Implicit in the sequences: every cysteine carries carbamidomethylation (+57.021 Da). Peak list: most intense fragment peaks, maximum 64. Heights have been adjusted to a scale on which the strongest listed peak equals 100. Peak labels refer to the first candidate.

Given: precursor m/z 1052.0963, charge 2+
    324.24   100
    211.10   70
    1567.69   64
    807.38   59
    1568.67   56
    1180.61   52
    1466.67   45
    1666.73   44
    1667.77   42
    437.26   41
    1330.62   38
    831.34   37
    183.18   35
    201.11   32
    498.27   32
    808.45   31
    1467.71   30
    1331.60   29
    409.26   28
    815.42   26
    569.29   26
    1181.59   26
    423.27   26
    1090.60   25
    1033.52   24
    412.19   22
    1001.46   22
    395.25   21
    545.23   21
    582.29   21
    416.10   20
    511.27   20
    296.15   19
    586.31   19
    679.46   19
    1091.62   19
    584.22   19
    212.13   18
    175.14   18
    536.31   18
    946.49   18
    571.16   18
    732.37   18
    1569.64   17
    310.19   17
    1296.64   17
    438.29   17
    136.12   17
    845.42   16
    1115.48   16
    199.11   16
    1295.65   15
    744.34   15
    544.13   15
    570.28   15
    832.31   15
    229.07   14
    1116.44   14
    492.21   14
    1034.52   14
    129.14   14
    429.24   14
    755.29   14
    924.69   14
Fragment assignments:
| m/z | ion |
|---|---|
| 175.14 | y(1) |
| 498.27 | y(4) |
| 569.29 | y(5) |
| 732.37 | y(6) |
| 845.42 | y(7) |
| 946.49 | y(8) |
| 1033.52 | y(9) |
| 1180.61 | y(10) |
| 1295.65 | y(11) |
| 1466.67 | y(13) |
| 1567.69 | y(14) |
| 1666.73 | y(15) |
| 211.10 | b(2) |
| 324.24 | b(3) |
| 437.26 | b(4) |
| 536.31 | b(5) |
| 183.18 | a(2) |
| 296.15 | a(3) |
| 409.26 | a(4) |
| 136.12 | imm Y |
| 438.29 | b(4) 13C |
| 1034.52 | y(9) 13C |
| 1181.59 | y(10) 13C |
| 1467.71 | y(13) 13C |
| 1568.67 | y(14) 13C |
| 1667.77 | y(15) 13C |
What it could be:
* IPIIVTGNDFSTLYAPLIR, probability 0.99
Theoretical neutral mass: 2102.1776 Da; Precursor mass error: +0.2 ppm; Intensity explained: 52%; Bonds covered: 14 of 18; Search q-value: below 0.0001; Source protein: Ribulose 1,5-bisphosphate carboxylase small subunit (Tery_1574, Q115H0); Protein's organism: Trichodesmium erythraeum

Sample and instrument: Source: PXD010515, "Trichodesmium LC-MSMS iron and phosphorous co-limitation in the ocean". Sampled organism(s): Trichodesmium erythraeum IMS101. The peptides come from proteins digested with trypsin. MS used: Orbitrap Fusion. Fragment masses are of low resolution, good to about 0.5 m/z.